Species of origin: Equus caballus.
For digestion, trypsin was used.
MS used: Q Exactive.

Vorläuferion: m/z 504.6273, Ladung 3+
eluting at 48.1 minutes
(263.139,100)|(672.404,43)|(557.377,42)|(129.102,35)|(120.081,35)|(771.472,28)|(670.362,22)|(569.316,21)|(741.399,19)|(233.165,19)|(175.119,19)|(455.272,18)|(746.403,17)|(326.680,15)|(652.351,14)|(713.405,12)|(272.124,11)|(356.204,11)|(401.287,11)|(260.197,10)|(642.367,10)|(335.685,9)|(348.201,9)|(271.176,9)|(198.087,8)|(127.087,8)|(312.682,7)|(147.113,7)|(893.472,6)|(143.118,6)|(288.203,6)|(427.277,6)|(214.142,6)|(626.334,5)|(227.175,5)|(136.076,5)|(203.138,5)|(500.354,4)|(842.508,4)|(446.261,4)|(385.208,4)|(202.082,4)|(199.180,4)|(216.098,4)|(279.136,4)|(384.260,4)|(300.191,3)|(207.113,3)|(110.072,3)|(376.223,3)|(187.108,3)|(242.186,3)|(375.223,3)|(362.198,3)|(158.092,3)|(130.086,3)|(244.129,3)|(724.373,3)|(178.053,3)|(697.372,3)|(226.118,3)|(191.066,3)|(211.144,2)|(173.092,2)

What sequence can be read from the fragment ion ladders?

The precursor at m/z 504.6273, charge 3+, has a neutral mass of 1510.860 Da.

From the C-terminus, the y series, with water plus one proton (19.018) as its origin:
y1 175.119: +156.101 = R
y2 288.203: +113.084 = L/I
y3 401.287: +113.084 = L/I
y4 500.354: +99.067 = V
y5 557.377: +57.023 = G
y6 672.404: +115.027 = D
y7 771.472: +99.068 = V
y8 842.508: +71.036 = A
MH+ exceeds the last y ion by 669.36, corresponding to an unresolved gap

b series from the N-terminal end, starting value H+ (1.007):
b? 356.204: +355.197 = an unresolved gap
b? 455.272: +99.068 = V
b? 569.316: +114.044 = N
b? 670.362: +101.046 = T
b? 741.399: +71.037 = A

That gives <gap 355.197>VNTAVDGVLLR; these steps do not settle the rest. Mass does not tell L from I, so L stands for either.

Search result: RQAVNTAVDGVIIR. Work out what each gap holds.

355.197: RQA, 355.197 by calculation
The peptide's calculated mass is 1510.858 Da.

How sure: very high
Identified fragments: 158.092 y1-NH3+, 173.092 int. TA, 175.119 y1+, 198.087 int. NT-H2O, 199.180 int. II-CO, 216.098 int. NT, 227.175 int. II, 271.176 y2-NH3+, 272.124 int. VDG, 288.203 y2+, 326.680 b6-H2O++, 335.685 b6++, 356.204 b3+, 362.198 b7-H2O++, 384.260 y3-NH3+, 385.208 int. DGVI, 401.287 y3+, 427.277 a4+, 455.272 b4+, 500.354 y4+, 557.377 y5+, 569.316 b5+, 642.367 a6+, 652.351 b6-H2O+, 670.362 b6+, 672.404 y6+, 713.405 a7+, 724.373 b7-NH3+, 741.399 b7+, 771.472 y7+, 842.508 y8+